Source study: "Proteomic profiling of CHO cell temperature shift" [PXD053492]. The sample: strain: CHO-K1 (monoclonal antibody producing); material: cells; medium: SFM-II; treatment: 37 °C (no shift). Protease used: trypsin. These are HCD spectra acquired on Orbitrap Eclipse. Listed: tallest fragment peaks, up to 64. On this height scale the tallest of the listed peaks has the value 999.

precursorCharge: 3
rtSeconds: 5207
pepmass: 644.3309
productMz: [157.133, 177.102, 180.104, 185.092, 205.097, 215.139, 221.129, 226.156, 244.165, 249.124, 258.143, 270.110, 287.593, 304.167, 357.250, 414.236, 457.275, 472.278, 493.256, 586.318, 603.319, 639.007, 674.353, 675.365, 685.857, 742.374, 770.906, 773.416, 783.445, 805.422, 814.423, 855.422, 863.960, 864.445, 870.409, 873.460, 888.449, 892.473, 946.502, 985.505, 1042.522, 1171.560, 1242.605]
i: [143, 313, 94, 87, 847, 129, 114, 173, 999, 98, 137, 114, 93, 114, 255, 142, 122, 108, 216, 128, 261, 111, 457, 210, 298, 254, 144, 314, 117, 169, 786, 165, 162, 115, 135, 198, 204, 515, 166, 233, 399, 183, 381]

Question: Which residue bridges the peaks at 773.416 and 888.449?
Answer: Gap: 115.033 | Match: aspartate (D) | Residue mass: 115.027

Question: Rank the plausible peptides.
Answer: FGVSGLKAEGPDVAMDLPK, 99%

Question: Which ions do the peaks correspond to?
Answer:
  244.17 y2
  357.25 y3
  472.28 y4
  603.32 y5
  674.35 y6
  773.42 y7
  888.45 y8
  985.51 y9
  493.26 y9(2+)
  1042.52 y10
  1171.56 y11
  1242.61 y12
  685.86 y13(2+)
  770.91 y15(2+)
  814.42 y16(2+)
  863.96 y17(2+)
  892.47 y18(2+)
  205.10 b2
  304.17 b3
  946.50 b10
  226.16 y2-H2O
  805.42 y16-H2O(2+)
  177.10 a2
  258.14 internal SGL
  270.11 internal GPD

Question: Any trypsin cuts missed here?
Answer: Yes: after K7 (1 in all).

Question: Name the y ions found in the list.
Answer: y2, y3, y4, y5, y6, y7, y8, y9, y10, y11, y12, y13, y15, y16, y17 and y18.